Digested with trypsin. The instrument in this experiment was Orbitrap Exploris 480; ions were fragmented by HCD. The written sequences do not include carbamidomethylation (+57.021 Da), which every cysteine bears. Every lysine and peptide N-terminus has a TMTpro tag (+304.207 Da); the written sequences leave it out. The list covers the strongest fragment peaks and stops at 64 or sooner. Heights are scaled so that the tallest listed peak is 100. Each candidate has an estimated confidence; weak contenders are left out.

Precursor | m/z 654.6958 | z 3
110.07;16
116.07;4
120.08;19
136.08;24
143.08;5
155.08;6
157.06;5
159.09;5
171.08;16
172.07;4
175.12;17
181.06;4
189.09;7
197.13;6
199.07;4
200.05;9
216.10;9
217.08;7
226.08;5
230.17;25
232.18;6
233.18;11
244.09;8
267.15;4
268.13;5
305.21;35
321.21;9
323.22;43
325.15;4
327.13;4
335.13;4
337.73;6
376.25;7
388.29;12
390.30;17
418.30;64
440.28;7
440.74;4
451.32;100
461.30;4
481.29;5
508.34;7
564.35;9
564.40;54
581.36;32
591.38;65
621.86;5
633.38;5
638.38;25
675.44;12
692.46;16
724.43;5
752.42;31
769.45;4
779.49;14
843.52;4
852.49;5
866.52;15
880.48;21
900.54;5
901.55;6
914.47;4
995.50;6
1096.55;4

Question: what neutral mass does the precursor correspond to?
1961.066 Da; that is (m/z − 1.00728) times 3.

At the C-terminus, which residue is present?
Lysine, symbol K.

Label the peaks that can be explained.
m/z 136.08: imm. Y
m/z 171.08: int TS-18
m/z 172.07: int GN
m/z 189.09: int TS
m/z 199.07: int DT-18
m/z 216.10: int SQ
m/z 217.08: int DT
m/z 244.09: int QD
m/z 305.21: tag ion
m/z 335.13: int YGN
m/z 390.30: a1
m/z 418.30: b1
m/z 451.32: y1
m/z 564.40: y2
m/z 581.36: b2
m/z 638.38: b3
m/z 675.44: y3-17
m/z 692.46: y3
m/z 724.43: a4
m/z 752.42: b4
m/z 779.49: y4
m/z 852.49: a5
m/z 866.52: y5
m/z 880.48: b5
m/z 995.50: b6
m/z 1096.55: b7

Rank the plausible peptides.
IYGNQDTSSQLK
Probability: 99%

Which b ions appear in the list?
b1, b2, b3, b4, b5, b6 and b7.

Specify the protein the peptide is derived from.
Inter-alpha-trypsin inhibitor heavy chain H2 (ITIH2, P19823), residues 476 to 487.

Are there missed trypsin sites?
No missed cleavages.